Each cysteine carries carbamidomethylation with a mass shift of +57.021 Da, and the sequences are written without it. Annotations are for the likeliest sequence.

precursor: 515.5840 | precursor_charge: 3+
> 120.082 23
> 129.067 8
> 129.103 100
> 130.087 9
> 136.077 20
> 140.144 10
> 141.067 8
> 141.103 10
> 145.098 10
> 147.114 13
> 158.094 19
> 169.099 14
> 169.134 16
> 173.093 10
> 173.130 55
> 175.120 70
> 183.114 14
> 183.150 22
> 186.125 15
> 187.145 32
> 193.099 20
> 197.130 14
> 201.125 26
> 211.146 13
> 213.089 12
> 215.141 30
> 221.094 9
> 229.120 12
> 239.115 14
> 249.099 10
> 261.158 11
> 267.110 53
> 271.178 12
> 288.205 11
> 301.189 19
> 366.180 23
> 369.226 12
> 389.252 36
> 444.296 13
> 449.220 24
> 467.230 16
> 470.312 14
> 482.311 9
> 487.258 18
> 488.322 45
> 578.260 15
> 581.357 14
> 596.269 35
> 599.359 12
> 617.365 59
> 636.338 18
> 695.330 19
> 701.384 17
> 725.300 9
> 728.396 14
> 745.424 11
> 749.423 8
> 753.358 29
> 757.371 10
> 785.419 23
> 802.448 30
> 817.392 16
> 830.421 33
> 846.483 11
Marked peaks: 175.120 y1+, 288.205 y2+, 389.252 y3+, 488.322 y4+, 617.365 y5+, 745.424 y6+, 802.448 y7+, 267.110 b2+, 366.180 b3+, 467.230 b4+, 596.269 b5+, 158.094 y1-NH3+, 271.178 y2-NH3+, 186.125 y3-H2O++, 470.312 y4-H2O+, 599.359 y5-H2O+, 728.396 y6-NH3+, 785.419 y7-NH3+, 249.099 b2-H2O+, 449.220 b4-H2O+, 578.260 b5-H2O+, 725.300 b6-H2O+, 239.115 a2+, 173.130 internal-VT-CO, 183.114 internal-VT-H2O, 187.145 internal-TL-CO, 197.130 internal-TL-H2O, 201.125 internal-VT, 215.141 internal-TL, 229.120 internal-EV
Interpretation: HEVTEM(ox)GQEVTLR [almost certain]
Modifications: oxidation on M6
Chemical formula: C63H105N19O24S
Calculated monoisotopic mass: 1543.7301 Da
Mass error: +0.1 ppm
Explained intensity: 56%
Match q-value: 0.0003
Measured neutral mass: 1543.730 Da

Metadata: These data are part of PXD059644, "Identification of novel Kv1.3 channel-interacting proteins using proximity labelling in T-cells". Organism(s): Homo sapiens. Proximity-labelling proteomics to find proteins interacting with the Kv1.3 potassium channel in Jurkat T cells. TurboID was fused to the N or C terminus of Kv1.3, or to a C-terminal fusion lacking the PDZ-binding motif, and stably expressed. Biotinylated proteins (streptavidin pull-down) and whole-cell proteomes were compared with untransduced control cells (n=3 per group). The sample: strain: Jurkat clone E6-1; material: cells; medium: RPMI-1640 with 10% FBS. Proteins were digested with trypsin. Mass spectrometer used: Q Exactive. Multiply charged fragments may be listed at their singly charged m/z, since the data were charge-deconvoluted.